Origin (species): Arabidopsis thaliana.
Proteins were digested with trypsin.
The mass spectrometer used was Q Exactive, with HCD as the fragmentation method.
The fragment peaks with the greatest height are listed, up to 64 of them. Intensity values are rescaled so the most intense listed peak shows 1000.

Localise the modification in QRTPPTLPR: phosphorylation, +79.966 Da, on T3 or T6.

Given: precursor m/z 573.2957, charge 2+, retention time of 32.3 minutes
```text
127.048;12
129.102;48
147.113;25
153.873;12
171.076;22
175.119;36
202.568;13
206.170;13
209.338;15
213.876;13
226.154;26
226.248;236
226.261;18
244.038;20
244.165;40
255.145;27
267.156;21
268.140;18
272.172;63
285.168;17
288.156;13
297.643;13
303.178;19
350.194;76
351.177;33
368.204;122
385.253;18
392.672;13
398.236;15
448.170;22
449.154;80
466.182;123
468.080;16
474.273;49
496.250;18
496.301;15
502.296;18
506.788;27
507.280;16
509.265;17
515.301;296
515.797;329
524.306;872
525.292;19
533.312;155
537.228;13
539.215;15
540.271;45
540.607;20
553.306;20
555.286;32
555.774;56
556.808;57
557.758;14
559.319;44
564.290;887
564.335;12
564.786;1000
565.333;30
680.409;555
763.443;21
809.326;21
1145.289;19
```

The modification resides on T3; written in full, QRT[+79.9663]PPTLPR. The signal assigned to b3 at 466.182 and y6 at 680.409 is compatible with T3 and not with T6.

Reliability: 0.99
Assigned peaks:
  175.119 y1
  255.145 y2-NH3
  267.156 b2-H2O
  268.140 b2-NH3
  272.172 y2
  285.168 b2
  368.204 b3-H3PO4
  385.253 y3
  448.170 b3-H2O
  449.154 b3-NH3
  466.182 b3
  509.265 y8++
  524.306 prec-H3PO4++
  564.290 prec-H2O++
  564.786 prec-NH3++
  680.409 y6
  763.443 y7-H3PO4